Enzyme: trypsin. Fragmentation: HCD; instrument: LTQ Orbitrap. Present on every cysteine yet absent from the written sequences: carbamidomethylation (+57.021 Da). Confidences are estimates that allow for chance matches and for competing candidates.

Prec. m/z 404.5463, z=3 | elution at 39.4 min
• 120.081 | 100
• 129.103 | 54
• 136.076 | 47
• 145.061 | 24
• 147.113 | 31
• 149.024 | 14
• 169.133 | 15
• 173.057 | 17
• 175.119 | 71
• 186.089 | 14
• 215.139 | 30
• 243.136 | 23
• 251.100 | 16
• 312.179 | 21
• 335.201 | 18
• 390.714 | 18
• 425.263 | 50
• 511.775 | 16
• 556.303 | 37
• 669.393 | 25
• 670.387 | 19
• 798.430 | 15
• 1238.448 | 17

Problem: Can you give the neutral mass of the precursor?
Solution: 1210.617 Da, the result of (m/z minus 1.00728) times 3.

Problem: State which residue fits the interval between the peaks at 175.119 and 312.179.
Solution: That is a gap of 137.060, so it matches histidine (H) (residue mass 137.059).

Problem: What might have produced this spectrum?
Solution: DGQIELMIHR, probability 99%

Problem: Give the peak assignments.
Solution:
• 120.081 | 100 ?
• 129.103 | 54 ?
• 136.076 | 47 ?
• 145.061 | 24 a2
• 147.113 | 31 ?
• 149.024 | 14 ?
• 169.133 | 15 ?
• 173.057 | 17 b2
• 175.119 | 71 y1
• 186.089 | 14 int GQ
• 215.139 | 30 int IE-CO
• 243.136 | 23 int IE
• 251.100 | 16 ?
• 312.179 | 21 y2
• 335.201 | 18 y5^2
• 390.714 | 18 y6-H2O^2
• 425.263 | 50 y3
• 511.775 | 16 y8-NH3^2
• 556.303 | 37 y4
• 669.393 | 25 y5
• 670.387 | 19 ?
• 798.430 | 15 y6
• 1238.448 | 17 ?

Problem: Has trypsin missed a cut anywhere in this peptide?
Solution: No site was missed.

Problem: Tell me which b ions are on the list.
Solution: b2.

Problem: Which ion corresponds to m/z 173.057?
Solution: The ion observed at m/z 173.057 is b2. It represents the first 2 residues (DG), charge 1+.

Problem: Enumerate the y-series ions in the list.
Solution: y1, y2, y3, y4, y5 and y6.